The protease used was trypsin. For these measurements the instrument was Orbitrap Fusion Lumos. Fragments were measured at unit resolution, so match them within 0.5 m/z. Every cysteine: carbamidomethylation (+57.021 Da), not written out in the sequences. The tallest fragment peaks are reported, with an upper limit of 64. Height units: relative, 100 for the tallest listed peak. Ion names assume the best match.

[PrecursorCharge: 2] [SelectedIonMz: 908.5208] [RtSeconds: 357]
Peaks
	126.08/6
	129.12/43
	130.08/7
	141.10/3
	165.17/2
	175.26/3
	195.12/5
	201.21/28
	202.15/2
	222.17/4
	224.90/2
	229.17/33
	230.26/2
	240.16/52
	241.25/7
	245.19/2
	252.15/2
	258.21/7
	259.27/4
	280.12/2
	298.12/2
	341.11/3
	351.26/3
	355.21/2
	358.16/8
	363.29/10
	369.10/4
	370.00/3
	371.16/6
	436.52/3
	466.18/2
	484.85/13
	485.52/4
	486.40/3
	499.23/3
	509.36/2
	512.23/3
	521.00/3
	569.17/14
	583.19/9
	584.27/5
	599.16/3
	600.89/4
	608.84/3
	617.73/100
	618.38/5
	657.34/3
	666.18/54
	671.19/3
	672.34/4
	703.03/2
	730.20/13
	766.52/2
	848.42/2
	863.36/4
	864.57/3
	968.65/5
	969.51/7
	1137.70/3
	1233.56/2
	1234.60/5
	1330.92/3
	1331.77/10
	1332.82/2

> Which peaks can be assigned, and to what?
175.26 y1 +R, 371.16 y3 +PV, 499.23 y4 +K, 436.52 y8(2+), 968.65 y9 +P, 484.85 y9(2+), 569.17 y11(2+) +PA, 617.73 y12(2+) +P, 1330.92 y13 +P, 666.18 y13(2+), 730.20 y14(2+) +K, 229.17 b2 +VE, 358.16 b3 +E, 583.19 b5 +KP, 848.42 b8 +PPA, 766.52 y7-H2O, 201.21 a2

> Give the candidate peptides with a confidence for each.
- VEEKPPPAPSIATKPVR, probability 0.99

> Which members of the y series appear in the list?
y1, y3, y4, y8, y9, y11, y12, y13 and y14.

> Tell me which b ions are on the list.
b2, b3, b5 and b8.

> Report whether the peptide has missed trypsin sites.
The peptide contains none.

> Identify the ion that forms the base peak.
That peak, m/z 617.73, is y12(2+): the last 12 residues (PPAPSIATKPVR), charge 2+.